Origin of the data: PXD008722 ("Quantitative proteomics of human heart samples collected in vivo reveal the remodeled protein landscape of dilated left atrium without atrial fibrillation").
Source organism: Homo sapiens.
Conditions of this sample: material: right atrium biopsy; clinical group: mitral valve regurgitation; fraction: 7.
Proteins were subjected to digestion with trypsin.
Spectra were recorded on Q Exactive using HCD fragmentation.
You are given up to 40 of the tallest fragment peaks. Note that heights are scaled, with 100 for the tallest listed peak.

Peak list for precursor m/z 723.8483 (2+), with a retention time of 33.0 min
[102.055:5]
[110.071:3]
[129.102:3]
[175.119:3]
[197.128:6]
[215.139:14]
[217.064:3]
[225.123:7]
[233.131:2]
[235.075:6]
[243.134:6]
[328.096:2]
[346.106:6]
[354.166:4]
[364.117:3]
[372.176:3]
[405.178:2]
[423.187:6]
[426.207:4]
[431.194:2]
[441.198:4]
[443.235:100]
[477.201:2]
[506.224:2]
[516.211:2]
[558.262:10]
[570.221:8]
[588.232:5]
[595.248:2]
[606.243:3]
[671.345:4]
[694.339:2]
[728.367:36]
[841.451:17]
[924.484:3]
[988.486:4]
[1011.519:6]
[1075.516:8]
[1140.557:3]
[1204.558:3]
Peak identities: 175.119: y(1), 443.235: y(4), 558.262: y(5), 671.345: y(6), 728.367: y(7), 841.451: y(8), 988.486: y(9), 1075.516: y(10), 1204.558: y(11), 243.134: b(2), 372.176: b(3), 606.243: b(5), 426.207: y(4)-NH3, 924.484: y(9)-CH4SO, 1011.519: y(10)-CH4SO, 1140.557: y(11)-CH4SO, 225.123: b(2)-H2O, 354.166: b(3)-H2O, 441.198: b(4)-H2O, 588.232: b(5)-H2O, 102.055: a(1), 215.139: a(2), 217.064: SM(ox)-H2O internal, 235.075: SM(ox) internal, 346.106: ESM(ox)-H2O internal, 364.117: ESM(ox) internal, 405.178: SM(ox)IG internal, 477.201: LESM(ox) internal
Match: ELESM(ox)IGIDPGNR (99%)
Modified residues: oxidation on M5; Chemical formula: C59H99N17O23S; Calculated mass: 1445.6820 Da; Error: +0.0 ppm; Intensity explained: 88%; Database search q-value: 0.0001; Source protein: D-glutamate cyclase, mitochondrial (DGLUCY, Q7Z3D6); Position in protein: 297-309; Species: Homo sapiens; Measured neutral mass: 1445.682 Da